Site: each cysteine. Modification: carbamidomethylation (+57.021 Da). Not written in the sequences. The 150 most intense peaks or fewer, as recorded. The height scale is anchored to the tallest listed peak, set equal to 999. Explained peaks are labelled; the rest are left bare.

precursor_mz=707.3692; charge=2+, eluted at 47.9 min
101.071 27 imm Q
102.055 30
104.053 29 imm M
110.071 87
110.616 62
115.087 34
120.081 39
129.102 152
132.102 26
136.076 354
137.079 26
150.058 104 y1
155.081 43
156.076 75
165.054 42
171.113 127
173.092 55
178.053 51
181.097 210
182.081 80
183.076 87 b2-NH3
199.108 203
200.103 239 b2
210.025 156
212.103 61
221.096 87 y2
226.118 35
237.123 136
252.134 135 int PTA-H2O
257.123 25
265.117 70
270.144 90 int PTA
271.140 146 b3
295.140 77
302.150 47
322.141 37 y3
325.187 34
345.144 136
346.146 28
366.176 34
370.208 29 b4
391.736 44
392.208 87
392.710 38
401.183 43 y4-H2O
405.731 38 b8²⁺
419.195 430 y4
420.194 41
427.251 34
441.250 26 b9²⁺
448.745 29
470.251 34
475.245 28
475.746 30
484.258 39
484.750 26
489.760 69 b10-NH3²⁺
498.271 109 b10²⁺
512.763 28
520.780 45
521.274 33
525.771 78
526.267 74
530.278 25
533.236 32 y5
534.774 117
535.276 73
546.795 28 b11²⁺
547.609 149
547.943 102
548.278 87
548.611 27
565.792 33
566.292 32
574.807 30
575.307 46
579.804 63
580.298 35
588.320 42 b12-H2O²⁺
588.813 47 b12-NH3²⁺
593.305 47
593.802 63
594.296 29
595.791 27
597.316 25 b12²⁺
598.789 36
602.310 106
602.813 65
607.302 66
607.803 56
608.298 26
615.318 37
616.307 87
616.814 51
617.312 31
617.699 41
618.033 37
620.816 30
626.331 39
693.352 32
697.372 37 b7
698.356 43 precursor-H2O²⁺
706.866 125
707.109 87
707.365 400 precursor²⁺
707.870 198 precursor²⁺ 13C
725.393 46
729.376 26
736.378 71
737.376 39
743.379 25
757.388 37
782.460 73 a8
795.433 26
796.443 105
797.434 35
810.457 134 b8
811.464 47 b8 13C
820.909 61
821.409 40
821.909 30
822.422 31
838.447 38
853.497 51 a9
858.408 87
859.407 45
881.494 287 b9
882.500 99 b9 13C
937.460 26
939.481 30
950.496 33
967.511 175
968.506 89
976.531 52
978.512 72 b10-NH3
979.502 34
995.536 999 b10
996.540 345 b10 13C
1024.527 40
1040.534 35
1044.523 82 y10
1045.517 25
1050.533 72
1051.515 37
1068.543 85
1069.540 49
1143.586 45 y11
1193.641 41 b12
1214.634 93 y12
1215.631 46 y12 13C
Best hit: AQAVGRNIANPTAM
Chance of being right: 99%
Modifications: none
Monoisotopic mass: 1412.7194 Da
Mass error: +3.1 ppm
Explained intensity: 43%
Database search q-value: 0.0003
Organism: Homo sapiens
Peptide ends: one end was not made by the enzyme
Stretches of unproven order: A1-Q2, G5-N7

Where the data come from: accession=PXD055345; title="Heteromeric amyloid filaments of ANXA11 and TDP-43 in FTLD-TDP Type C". Taxonomy: Homo sapiens. The proteins were cleaved with chymotrypsin. Spectra were recorded on Q Exactive Plus using HCD fragmentation.